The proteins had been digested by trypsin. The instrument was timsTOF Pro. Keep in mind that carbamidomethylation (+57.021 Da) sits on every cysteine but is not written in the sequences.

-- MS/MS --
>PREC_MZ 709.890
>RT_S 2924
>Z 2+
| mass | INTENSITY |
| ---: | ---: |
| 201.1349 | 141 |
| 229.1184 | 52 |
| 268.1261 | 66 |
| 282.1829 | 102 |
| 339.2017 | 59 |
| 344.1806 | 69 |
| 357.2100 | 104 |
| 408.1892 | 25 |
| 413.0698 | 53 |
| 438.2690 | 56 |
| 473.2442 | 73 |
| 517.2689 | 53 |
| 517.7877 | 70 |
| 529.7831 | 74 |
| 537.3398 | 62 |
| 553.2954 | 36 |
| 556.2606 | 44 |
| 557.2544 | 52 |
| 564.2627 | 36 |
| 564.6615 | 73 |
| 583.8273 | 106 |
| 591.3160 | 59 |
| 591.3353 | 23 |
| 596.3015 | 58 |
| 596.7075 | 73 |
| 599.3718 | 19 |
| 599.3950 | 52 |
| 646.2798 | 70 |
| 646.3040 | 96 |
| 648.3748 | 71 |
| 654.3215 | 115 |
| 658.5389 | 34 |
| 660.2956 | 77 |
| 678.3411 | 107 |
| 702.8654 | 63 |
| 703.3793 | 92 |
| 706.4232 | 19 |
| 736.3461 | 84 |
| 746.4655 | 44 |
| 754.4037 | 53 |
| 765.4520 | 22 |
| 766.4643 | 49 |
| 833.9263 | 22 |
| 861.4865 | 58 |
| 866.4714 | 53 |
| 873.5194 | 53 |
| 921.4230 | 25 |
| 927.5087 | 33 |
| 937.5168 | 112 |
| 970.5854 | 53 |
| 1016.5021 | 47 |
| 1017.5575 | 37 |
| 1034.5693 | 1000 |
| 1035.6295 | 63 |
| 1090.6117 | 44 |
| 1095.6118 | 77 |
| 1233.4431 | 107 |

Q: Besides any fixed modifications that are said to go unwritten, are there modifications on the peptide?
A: Yes, specifically deamidation on Q1 and oxidation on M11.

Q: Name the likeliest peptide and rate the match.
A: Q(deam)VGVPALVVFM(ox)NK, 99%

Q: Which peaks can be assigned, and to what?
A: {"229.12": "b2", "268.13": "b3-H2O", "282.18": "internal PAL", "408.19": "y3", "517.79": "y9(2+)", "553.30": "b6", "648.37": "b7-H2O", "654.32": "y5", "765.45": "b8", "866.47": "y7", "873.52": "y8-CH4SO", "937.52": "y8", "1017.56": "y9-NH3", "1034.57": "y9"}